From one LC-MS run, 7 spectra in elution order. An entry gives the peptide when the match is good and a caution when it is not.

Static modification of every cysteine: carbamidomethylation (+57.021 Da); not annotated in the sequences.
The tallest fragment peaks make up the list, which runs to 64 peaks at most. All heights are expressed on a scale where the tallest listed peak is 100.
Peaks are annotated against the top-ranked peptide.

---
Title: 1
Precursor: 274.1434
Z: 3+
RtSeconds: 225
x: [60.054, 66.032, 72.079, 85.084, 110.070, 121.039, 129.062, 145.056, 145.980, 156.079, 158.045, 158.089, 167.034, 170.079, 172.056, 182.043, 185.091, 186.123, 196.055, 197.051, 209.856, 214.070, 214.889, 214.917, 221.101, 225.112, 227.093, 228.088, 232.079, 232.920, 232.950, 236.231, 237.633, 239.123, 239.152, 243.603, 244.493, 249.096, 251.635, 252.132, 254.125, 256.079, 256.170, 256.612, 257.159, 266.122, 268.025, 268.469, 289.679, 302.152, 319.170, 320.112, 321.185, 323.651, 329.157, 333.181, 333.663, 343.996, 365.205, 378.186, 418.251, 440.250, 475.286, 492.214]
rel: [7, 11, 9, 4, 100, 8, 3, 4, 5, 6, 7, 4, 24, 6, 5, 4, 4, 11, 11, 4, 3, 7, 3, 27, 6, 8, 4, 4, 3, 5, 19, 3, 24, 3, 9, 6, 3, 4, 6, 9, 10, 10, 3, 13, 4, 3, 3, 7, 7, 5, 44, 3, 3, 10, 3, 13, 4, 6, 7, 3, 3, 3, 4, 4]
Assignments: 319.17 = y3, 266.12 = b2, 323.65 = b6^2, 333.18 = y6-H2O^2, 333.66 = y6-NH3^2, 249.10 = b2-NH3, 268.47 = p-NH3^3, 72.08 = immonium V, 110.07 = immonium H
Candidate: HQVHGSR 0.60
Observed mass: 819.408 Da

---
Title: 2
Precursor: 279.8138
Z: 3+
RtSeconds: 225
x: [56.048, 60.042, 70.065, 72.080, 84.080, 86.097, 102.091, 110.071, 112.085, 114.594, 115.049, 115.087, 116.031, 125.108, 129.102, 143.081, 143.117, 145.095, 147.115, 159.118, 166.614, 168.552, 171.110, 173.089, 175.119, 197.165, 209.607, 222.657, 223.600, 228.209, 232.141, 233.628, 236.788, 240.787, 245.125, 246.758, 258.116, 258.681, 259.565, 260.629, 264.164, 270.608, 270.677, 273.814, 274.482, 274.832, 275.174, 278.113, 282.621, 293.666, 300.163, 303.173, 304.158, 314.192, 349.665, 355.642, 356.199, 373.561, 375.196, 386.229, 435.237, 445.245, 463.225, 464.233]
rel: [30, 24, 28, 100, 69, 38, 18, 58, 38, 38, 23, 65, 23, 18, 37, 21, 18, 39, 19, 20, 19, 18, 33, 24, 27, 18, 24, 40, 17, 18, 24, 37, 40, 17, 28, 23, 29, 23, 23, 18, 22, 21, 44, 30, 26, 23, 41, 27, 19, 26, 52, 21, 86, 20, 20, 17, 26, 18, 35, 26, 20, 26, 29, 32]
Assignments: 175.12 = y1, 304.16 = y2, 375.20 = y3, 300.16 = b3, 463.23 = b4, 260.63 = y4-H2O^2, 223.60 = b4-NH3^2, 84.08 = immonium K-NH3, 112.09 = immonium R-NH3
Candidate: KGNYAER 0.90
Precursor mass error: +6.6 ppm; Observed mass: 836.420 Da

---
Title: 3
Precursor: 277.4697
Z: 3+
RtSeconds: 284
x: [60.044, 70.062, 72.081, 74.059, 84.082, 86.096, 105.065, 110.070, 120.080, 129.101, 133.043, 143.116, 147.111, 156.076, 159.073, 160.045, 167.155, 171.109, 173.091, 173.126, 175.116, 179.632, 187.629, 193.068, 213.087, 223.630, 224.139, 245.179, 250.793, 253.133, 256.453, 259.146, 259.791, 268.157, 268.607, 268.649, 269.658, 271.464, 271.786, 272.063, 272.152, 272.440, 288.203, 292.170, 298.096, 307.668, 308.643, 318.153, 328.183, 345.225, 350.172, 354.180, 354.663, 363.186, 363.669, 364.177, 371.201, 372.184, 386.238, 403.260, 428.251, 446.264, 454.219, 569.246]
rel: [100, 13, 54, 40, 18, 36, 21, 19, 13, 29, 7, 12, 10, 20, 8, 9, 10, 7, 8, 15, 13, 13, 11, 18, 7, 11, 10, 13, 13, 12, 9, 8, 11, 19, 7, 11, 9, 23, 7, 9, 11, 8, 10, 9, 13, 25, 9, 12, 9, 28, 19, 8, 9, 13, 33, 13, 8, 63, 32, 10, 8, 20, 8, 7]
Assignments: 175.12 = y1, 288.20 = y2, 345.23 = y3, 446.26 = y4, 292.17 = y5^2, 372.18 = y6^2, 193.07 = b3^2, 363.67 = y6-NH3^2, 60.04 = a1, 271.46 = p-H2O^3, 74.06 = immonium T, 86.10 = immonium L/I, 110.07 = immonium H, 133.04 = immonium C(cam)
Candidate: SCHTGLR 0.98
Precursor mass error: +1.0 ppm; From protein: Lactotransferrin (LTF, P02788); Taxon: Homo sapiens; Observed mass: 829.387 Da

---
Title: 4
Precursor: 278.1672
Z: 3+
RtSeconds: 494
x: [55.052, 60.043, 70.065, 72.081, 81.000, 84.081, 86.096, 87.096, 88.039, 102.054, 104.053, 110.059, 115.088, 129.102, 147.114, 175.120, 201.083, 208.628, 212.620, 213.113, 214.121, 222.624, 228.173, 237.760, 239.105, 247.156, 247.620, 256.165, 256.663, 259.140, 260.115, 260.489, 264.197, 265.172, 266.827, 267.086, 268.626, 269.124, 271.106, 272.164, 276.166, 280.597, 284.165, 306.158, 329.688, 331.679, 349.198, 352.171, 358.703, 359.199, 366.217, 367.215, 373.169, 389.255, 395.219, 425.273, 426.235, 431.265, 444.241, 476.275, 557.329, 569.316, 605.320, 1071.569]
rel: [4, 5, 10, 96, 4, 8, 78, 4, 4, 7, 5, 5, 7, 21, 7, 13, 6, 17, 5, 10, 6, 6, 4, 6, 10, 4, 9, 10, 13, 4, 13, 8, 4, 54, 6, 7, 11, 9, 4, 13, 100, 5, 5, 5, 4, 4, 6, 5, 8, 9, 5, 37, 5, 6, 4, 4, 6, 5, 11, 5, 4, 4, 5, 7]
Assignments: 175.12 = y1, 276.17 = y2, 389.26 = y3, 476.28 = y4, 605.32 = y5, 367.22 = y6^2, 228.17 = b2, 444.24 = b4, 222.62 = b4^2, 557.33 = b5, 329.69 = b6^2, 259.14 = y2-NH3, 358.70 = y6-NH3^2, 426.24 = b4-H2O, 272.16 = p-H2O^3, 72.08 = immonium V, 84.08 = immonium K-NH3, 86.10 = immonium L/I, 102.05 = immonium E
Candidate: VKESITR 0.99
Precursor mass error: -2.0 ppm; Observed mass: 831.480 Da

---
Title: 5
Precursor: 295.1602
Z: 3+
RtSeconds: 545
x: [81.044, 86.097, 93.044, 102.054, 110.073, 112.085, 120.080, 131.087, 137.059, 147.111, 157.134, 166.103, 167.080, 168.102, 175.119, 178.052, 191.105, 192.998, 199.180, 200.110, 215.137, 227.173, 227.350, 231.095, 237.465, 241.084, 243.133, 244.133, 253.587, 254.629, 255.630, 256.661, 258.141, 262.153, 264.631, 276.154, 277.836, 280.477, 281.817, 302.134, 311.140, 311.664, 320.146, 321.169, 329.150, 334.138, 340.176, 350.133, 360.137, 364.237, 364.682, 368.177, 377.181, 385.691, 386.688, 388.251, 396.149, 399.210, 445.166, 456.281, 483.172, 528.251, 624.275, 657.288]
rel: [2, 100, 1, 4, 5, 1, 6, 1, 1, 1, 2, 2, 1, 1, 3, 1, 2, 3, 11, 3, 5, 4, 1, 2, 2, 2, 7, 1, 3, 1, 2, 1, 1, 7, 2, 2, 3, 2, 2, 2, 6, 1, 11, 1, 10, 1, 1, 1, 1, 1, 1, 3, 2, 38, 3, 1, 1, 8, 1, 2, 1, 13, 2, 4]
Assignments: 175.12 = y1, 262.15 = y2, 399.21 = y3, 200.11 = y3^2, 528.25 = y4, 264.63 = y4^2, 657.29 = y5, 329.15 = y5^2, 385.69 = y6^2, 227.17 = b2, 311.66 = b5^2, 191.11 = y3-H2O^2, 320.15 = y5-H2O^2, 377.18 = y6-NH3^2, 199.18 = a2, 243.13 = internal-LE, 396.15 = internal-EEH, 86.10 = immonium L/I, 102.05 = immonium E, 110.07 = immonium H
Candidate: LLEEHSR 0.99
Precursor mass error: +3.2 ppm; From protein: Delta-1-pyrroline-5-carboxylate dehydrogenase, mitochondrial (ALDH4A1, P30038); Taxon: Homo sapiens; Observed mass: 882.459 Da

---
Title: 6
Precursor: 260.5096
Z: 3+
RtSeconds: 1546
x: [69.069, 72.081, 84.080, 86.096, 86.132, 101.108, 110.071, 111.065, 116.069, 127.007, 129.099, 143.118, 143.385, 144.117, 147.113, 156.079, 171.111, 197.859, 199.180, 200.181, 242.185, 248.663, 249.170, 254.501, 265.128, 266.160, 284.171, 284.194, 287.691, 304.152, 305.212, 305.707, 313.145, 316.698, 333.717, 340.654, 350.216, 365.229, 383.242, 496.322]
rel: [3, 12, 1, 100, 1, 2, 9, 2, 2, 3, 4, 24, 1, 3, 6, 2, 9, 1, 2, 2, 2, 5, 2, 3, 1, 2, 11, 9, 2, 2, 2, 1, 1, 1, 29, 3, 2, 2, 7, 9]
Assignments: 147.11 = y1, 284.17 = y2, 383.24 = y3, 496.32 = y4, 248.66 = y4^2, 305.21 = y5^2, 333.72 = y6^2, 171.11 = b2, 284.19 = b3, 266.16 = y2-H2O, 365.23 = y3-H2O, 143.12 = a2, 254.50 = p-H2O^3, 350.22 = internal-IVH, 72.08 = immonium V, 84.08 = immonium K-NH3, 86.10 = immonium L/I, 101.11 = immonium K, 110.07 = immonium H
Candidate: IGLIVHK 0.99
Precursor mass error: +0.6 ppm; From protein: 4-hydroxy-2-oxoglutarate aldolase, mitochondrial (HOGA1, Q86XE5); Taxon: Homo sapiens; Observed mass: 778.507 Da

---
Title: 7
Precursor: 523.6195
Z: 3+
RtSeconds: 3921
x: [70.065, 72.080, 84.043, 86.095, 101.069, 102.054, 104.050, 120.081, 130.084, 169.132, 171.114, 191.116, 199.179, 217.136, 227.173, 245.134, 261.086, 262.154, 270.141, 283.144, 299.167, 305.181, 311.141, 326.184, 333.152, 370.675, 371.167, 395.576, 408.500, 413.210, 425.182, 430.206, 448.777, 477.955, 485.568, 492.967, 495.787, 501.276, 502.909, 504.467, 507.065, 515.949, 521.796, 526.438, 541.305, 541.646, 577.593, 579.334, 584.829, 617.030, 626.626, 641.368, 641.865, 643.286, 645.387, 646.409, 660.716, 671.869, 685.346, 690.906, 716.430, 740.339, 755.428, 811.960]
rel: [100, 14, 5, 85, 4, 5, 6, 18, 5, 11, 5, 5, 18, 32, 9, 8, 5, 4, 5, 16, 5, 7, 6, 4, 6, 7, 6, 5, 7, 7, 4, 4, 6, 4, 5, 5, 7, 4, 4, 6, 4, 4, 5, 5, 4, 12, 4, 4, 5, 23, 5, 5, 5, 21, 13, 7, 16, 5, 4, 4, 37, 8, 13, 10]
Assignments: 305.18 = y3, 645.39 = y7, 716.43 = y8, 311.14 = b2, 643.29 = b5, 740.34 = b6, 130.08 = y1-NH3, 283.14 = a2, 171.11 = internal-GL, 199.18 = internal-LL-CO, 227.17 = internal-LL, 430.21 = internal-AFNP, 70.07 = immonium P, 86.10 = immonium L/I, 120.08 = immonium F
Candidate: FYAFNPLAGGLLTGK 0.90
Precursor mass error: -2.0 ppm; From protein: Aldo-keto reductase family 7 member A3 (AKR7A3, O95154); Taxon: Homo sapiens; Observed mass: 1567.837 Da

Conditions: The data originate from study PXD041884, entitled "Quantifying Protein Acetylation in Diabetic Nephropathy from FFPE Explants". Derived from Homo sapiens. The sample: material: kidney explant tissue (formalin-fixed paraffin-embedded); clinical group: diabetic kidney disease. Proteins were proteolysed with trypsin. The mass spectrometer used was 6550 iFunnel Q-TOF LC/MS, with CID as the fragmentation method.